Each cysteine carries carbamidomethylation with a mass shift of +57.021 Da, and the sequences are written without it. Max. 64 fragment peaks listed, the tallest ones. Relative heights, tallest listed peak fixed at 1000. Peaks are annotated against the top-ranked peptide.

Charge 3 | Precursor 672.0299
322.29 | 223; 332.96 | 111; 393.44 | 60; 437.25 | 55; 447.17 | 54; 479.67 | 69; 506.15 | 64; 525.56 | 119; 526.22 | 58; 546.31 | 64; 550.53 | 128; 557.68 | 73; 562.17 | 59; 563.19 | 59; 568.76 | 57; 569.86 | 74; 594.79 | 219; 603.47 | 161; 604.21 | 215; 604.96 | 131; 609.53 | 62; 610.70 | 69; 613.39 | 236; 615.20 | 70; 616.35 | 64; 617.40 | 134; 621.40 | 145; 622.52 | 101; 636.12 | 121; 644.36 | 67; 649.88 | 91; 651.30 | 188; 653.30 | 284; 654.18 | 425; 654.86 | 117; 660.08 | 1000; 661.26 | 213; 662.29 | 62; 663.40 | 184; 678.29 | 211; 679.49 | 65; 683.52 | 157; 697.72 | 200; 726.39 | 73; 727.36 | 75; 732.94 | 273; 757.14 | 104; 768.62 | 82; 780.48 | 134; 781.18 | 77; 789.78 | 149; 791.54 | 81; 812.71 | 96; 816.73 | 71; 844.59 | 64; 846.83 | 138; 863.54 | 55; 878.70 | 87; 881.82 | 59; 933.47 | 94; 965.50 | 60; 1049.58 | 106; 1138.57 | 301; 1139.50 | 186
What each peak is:
| m/z | ion |
|---|---|
| 322.29 | y2 |
| 437.25 | y3 |
| 550.53 | y4 |
| 621.40 | y5 |
| 678.29 | y6 |
| 791.54 | y7 |
| 878.70 | y8 |
| 965.50 | y9 |
| 1049.58 | b10 |
| 525.56 | b10^2 |
| 697.72 | b14^2 |
| 732.94 | b15^2 |
| 780.48 | b16-18^2 |
| 603.47 | y5-18 or b12-18^2 |
| 660.08 | b13-18^2 or y13-17^2 |
| 789.78 | b16^2 or y15-18^2 |
Best match: HPALFLVDGVSSIGALDFR
ID confidence: near certain
Alternative assignments: none
Modifications: none
Formula: C93H144N24O26
Precursor mass error: -0.2 ppm
Matched intensity: 36%
Cleavages seen: 8 of 18

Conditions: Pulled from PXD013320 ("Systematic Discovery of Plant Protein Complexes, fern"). Material from Ceratopteris richardii was analysed. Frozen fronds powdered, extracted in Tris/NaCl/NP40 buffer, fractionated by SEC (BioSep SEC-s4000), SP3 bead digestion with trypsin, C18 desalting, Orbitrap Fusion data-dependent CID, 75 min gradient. Sample conditions: run type: fraction series; material: frond extract; extract: native extract, size exclusion chromatography. The protease used was trypsin. Spectra from Orbitrap Fusion. Low-resolution MS/MS; allow 0.5 m/z on fragment masses.